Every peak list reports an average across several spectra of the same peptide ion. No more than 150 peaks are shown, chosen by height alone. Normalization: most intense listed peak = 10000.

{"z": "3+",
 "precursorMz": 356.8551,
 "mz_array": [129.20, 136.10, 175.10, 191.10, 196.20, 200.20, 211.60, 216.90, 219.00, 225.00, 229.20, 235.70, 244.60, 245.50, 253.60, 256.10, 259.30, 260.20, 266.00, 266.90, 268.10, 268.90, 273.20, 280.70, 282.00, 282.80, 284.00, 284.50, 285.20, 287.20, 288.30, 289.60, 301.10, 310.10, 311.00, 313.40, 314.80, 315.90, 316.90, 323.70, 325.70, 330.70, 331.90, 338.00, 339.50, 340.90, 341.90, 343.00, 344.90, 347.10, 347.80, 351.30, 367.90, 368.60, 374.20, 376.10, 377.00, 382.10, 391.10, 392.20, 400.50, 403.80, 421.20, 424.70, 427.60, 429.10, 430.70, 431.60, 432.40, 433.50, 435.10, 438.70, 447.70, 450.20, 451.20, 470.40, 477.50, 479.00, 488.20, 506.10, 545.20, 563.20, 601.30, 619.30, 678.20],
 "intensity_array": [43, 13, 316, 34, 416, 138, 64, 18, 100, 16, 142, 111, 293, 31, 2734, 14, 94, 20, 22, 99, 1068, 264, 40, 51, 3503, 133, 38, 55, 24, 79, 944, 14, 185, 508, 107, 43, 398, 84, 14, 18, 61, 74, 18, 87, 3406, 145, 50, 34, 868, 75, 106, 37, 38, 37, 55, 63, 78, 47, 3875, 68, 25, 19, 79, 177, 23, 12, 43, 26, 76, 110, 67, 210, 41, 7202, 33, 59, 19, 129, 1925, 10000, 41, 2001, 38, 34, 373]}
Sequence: KASYLDCIR, very high, 99%
PTMs: none
Molecular formula: C46H77N13O14S
Calculated mass: 1067.5434 Da
Ions assigned: y(1) (175.10); y(3)++ (196.20); y(4)-H2O++ (244.60); y(4)++ (253.60); b(5)++ (282.00); y(2) (288.30); y(5)++ (310.10); b(6)++ (339.50); y(3) (391.10); y(3) M+1 (392.20); b(8)-H2O++ (438.70); b(4) (450.20); b(4) M+1 (451.20); y(4)-H2O (488.20); y(4) (506.10); b(5) (563.20); b(6) (678.20)

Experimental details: The sample was taken from Homo sapiens. Spectra were acquired by CID fragmentation. Expect fragment mass errors of up to 0.5 m/z.